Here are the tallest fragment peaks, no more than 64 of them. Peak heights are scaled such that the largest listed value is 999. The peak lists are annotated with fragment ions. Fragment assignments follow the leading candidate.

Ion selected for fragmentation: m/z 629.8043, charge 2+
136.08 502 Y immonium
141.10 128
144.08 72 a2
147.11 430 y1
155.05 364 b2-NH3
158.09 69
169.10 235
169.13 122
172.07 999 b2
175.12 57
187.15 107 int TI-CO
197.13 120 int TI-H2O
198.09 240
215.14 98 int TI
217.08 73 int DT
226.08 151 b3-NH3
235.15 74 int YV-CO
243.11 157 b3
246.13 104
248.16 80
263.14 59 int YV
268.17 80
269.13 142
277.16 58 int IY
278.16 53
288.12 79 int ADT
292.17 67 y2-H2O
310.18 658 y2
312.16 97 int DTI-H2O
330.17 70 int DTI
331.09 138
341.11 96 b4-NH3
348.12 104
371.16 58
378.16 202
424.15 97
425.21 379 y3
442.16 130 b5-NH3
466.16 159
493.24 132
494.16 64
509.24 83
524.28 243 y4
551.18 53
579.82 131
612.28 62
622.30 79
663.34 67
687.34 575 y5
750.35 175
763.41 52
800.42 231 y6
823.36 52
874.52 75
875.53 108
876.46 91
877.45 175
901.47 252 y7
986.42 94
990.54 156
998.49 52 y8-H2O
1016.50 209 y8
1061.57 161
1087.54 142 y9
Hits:
* GNADTIYVDYK - 0.99
Molecular formula: C56H83N13O20
Calculated mass: 1257.5877 Da
Precursor mass error: +5.0 ppm
Explained intensity: 63%

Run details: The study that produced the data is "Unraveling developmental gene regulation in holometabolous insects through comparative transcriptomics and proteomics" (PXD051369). Species sampled: Bombyx mori. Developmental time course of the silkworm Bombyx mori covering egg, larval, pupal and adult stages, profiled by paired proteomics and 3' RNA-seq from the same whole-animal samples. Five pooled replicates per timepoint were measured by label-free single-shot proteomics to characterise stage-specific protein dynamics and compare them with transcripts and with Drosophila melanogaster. Sample details: material: whole animal; time: egg, freshly laid (white); stage: egg. Peptides were generated by digestion with trypsin. The spectra come from Orbitrap Exploris 480, and fragmentation was by HCD.